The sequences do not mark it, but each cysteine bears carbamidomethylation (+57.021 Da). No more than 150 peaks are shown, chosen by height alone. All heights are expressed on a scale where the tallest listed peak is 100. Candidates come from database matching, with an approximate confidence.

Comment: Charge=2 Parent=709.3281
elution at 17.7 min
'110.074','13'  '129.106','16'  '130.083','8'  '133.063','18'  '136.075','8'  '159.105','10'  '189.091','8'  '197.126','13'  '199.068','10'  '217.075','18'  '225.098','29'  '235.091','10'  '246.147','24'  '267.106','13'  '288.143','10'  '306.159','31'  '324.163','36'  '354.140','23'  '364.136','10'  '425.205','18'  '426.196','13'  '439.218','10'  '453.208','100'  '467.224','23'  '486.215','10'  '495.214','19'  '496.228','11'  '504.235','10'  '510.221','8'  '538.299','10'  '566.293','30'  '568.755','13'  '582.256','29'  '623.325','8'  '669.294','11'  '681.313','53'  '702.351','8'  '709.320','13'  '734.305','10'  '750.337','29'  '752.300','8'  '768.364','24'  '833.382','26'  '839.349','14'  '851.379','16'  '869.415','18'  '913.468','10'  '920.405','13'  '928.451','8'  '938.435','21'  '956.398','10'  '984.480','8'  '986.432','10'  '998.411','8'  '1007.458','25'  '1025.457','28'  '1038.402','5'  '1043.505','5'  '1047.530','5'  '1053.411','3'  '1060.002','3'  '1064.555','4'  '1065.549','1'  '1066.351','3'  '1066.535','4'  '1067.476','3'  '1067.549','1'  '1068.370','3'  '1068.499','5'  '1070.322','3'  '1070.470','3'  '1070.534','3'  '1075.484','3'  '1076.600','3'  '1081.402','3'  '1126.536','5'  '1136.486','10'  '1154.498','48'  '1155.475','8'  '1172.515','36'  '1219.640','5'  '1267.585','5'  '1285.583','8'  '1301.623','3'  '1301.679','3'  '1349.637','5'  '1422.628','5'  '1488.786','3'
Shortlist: {"VSHELDSTSSEIN": "99%"}
Molecular formula: C57H92N16O26 | Mass error: +3.4 ppm | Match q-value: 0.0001 | Stretches of unproven order: V1-H3, S9-E11
Peak identities: 453.21 (b4) | 681.31 (b6) | 1154.50 (b11-H2O) | 324.16 (b3) | 1172.52 (b11) | 306.16 (b3-H2O) | 566.29 (b5) | 225.10 (int(SH)) | 750.34 (b7-H2O) | 1025.46 (b10-H2O) | 768.36 (b7) | 246.15 (y2) | 354.14 (int(SHE)) | 467.22 (int(SHEL)) | 938.44 (b9-H2O) | 869.42 (b8) | 133.06 (y1) | 851.38 (b8-H2O) | 426.20 (b8-H2O^2) | 110.07 (imm H) | 538.30 (a5) | 1285.58 (b12) | 1267.59 (b12-H2O)

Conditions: Organism of origin: Oryctolagus cuniculus. Sample details: strain: paternal line R; material: seminal plasma; extract: 1D SDS-PAGE gel slices, in-gel trypsin digest. The proteins were cleaved with trypsin. The mass spectrometer used for acquisition was TripleTOF 5600.